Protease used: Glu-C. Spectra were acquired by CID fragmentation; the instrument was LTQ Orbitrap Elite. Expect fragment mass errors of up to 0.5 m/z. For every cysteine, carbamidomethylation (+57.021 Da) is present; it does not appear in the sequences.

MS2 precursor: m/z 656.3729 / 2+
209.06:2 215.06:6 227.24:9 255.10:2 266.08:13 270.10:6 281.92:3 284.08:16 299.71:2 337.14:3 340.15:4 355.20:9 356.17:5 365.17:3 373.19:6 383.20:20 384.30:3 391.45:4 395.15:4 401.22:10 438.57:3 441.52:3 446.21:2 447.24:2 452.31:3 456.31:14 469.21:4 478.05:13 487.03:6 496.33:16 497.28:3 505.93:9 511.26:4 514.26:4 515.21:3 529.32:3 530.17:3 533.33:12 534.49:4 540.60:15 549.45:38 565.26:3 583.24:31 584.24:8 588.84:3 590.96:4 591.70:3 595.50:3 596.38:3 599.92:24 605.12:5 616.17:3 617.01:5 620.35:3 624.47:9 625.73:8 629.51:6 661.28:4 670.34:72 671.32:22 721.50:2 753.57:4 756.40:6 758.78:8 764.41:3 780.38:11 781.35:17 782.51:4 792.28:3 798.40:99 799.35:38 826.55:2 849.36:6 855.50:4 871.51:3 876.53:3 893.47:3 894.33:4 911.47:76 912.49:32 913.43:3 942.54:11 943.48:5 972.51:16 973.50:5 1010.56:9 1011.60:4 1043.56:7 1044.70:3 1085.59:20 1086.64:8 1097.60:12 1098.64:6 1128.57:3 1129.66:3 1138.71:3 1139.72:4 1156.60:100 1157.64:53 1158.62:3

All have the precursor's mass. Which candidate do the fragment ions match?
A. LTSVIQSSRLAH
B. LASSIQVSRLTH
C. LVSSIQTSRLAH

A, i.e. LTSVIQSSRLAH. Ion matches (b and y): 20 for A, 3 for B and 10 for C.

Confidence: high
Ion assignments:
- y2-H2O, 209.06
- b2, 215.06
- y2, 227.24
- b3-H2O, 284.08
- y3, 340.15
- a4, 373.19
- b4-H2O, 383.20
- b4-H2O 13C, 384.30
- b4, 401.22
- y8^2, 456.31
- b5-H2O or y4, 496.33
- y9^2, 505.93
- b5, 514.26
- y10^2, 549.45
- y5-H2O, 565.26
- y5, 583.24
- y5 13C, 584.24
- y11^2, 599.92
- y6, 670.34
- y6 13C, 671.32
- y7-H2O, 780.38
- y7-NH3, 781.35
- y7-NH3 13C, 782.51
- y7, 798.40
- y7 13C, 799.35
- y8-H2O, 893.47
- y8, 911.47
- y8 13C, 912.49
- b9, 972.51
- b9 13C, 973.50
- y9, 1010.56
- y9 13C, 1011.60
- b10, 1085.59
- b10 13C, 1086.64
- y10, 1097.60
- y10 13C, 1098.64
- b11-H2O, 1138.71
- b11, 1156.60
- b11 13C, 1157.64